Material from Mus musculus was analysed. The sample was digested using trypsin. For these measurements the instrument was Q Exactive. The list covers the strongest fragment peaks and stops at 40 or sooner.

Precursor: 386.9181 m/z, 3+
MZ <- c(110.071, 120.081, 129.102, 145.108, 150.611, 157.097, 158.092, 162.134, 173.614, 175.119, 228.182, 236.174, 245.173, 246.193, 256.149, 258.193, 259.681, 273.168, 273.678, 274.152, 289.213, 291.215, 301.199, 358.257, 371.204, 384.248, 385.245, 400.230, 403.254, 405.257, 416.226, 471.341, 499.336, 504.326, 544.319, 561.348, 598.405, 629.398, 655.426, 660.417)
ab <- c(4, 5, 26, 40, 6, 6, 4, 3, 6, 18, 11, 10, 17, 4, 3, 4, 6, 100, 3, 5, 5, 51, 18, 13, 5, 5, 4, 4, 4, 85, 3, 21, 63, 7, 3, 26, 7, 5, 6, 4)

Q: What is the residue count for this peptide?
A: Residue count: 8.

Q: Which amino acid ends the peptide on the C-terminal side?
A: K (lysine).

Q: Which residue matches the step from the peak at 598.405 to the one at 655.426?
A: Delta = 57.021; match: glycine (G) (residue mass 57.021).

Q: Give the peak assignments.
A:
291.215 y1
405.257 y2
504.326 y3
561.348 y4
660.417 y5
273.168 b1
499.336 b3
598.405 b4
655.426 b5
544.319 y4-NH3
245.173 a1
358.257 a2
471.341 a3
129.102 internal VG-CO
157.097 internal VG
145.108 tag ion

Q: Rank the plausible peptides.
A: [iTRAQ4plex]-QLIVGVNK[iTRAQ4plex]
ID confidence: 85%
Other candidates: [iTRAQ4plex]-QILVGVNK[iTRAQ4plex] 15%

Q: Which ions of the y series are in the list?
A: y1, y2, y3, y4 and y5.

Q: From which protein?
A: Elongation factor 1-alpha 1 (Eef1a1, P10126), residues 147 to 154 (shared; other genes: 2).